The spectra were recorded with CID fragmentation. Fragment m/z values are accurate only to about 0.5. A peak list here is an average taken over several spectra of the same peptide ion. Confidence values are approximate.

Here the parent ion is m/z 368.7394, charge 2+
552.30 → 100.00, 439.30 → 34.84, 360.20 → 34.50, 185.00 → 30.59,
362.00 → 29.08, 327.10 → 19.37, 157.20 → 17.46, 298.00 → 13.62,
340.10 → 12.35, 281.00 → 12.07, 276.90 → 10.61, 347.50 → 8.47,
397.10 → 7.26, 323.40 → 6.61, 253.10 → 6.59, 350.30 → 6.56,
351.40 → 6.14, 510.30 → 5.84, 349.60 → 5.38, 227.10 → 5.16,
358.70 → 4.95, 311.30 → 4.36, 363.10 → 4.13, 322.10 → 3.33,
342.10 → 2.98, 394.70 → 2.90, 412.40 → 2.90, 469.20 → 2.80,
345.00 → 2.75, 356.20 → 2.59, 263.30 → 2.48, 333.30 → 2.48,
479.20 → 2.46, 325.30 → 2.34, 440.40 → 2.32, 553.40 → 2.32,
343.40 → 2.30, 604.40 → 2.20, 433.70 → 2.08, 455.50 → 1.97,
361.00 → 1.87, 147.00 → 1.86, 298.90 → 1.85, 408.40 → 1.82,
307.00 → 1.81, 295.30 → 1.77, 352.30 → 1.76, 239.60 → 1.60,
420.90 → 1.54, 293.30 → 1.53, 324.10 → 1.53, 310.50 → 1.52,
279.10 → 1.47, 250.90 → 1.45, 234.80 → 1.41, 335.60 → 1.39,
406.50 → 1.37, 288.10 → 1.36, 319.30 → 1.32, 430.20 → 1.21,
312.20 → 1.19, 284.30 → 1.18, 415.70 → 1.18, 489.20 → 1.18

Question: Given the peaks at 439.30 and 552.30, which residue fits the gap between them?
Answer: gap=113.00; residue=leucine or isoleucine (L/I); residue mass=113.08

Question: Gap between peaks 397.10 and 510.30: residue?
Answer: The residue mass of leucine or isoleucine (L/I) is 113.08, which matches the gap of 113.20.

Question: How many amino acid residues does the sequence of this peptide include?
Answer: 7 amino acid residues.

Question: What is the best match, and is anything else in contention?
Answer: {"ALIVLAH": 0.98}

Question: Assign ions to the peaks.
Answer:
227.10	y2
340.10	y3
439.30	y4
552.30	y5
276.90	y5++
185.00	b2
298.00	b3
397.10	b4
510.30	b5
322.10	y3-H2O
157.20	a2
440.40	y4 M+1

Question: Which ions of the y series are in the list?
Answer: y2, y3, y4 and y5.

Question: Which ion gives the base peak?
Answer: That peak, m/z 552.30, is y5: the last 5 residues (IVLAH), charge 1+.